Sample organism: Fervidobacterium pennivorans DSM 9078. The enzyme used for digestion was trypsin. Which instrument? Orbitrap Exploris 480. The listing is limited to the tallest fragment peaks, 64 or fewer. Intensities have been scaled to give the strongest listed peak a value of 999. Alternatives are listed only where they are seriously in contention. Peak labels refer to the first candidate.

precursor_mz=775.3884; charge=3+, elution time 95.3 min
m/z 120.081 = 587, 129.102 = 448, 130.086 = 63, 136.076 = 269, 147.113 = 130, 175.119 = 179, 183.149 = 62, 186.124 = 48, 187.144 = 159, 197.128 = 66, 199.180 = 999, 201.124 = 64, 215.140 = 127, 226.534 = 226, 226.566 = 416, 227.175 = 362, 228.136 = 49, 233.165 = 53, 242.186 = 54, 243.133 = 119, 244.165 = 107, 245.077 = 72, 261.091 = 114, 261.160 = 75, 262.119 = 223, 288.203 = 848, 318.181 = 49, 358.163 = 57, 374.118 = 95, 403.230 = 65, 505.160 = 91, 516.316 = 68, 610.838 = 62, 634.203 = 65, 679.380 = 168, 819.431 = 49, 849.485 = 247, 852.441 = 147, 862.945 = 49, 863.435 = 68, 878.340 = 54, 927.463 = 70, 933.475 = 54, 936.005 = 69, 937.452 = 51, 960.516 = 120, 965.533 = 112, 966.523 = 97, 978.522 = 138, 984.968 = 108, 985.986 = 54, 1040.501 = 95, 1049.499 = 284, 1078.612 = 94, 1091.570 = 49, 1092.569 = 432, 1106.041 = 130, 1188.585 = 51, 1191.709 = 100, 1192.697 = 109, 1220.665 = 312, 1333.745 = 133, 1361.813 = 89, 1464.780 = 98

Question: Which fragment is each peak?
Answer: 175.119 [y1]; 288.203 [y2]; 403.230 [y3]; 516.316 [y4]; 679.380 [y5]; 849.485 [y7]; 978.522 [y8]; 1092.569 [y9]; 1220.665 [y10]; 610.838 [y10(2+)]; 1333.745 [y11]; 1464.780 [y12]; 862.945 [y14(2+)]; 927.463 [y15(2+)]; 984.968 [y16(2+)]; 1049.499 [y17(2+)]; 1106.041 [y18(2+)]; 227.175 [b2]; 960.516 [y8-H2O]; 1040.501 [y17-H2O(2+)]; 199.180 [a2]; 215.140 [internal-LE-CO]; 242.186 [internal-LK]; 243.133 [internal-LE]; 245.077 [internal-ED]; 261.091 [internal-EM]; 358.163 [internal-LED]; 374.118 [internal-EDE]; 505.160 [internal-EDEM]; 136.076 [immonium Y]

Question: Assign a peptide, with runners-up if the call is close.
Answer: ILEDEMEMLKNEGLYIN[Deamidated]IR
Estimated confidence: near certain, 99%
Lower-ranked matches: none close

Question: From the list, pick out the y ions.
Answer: y1, y2, y3, y4, y5, y7, y8, y9, y10, y11, y12, y14, y15, y16, y17 and y18.

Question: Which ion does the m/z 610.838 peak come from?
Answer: m/z 610.838 is assigned as y10(2+), that is, the last 10 residues (KNEGLYINIR), charge 2+.

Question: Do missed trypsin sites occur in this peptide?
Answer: 1 (after K10).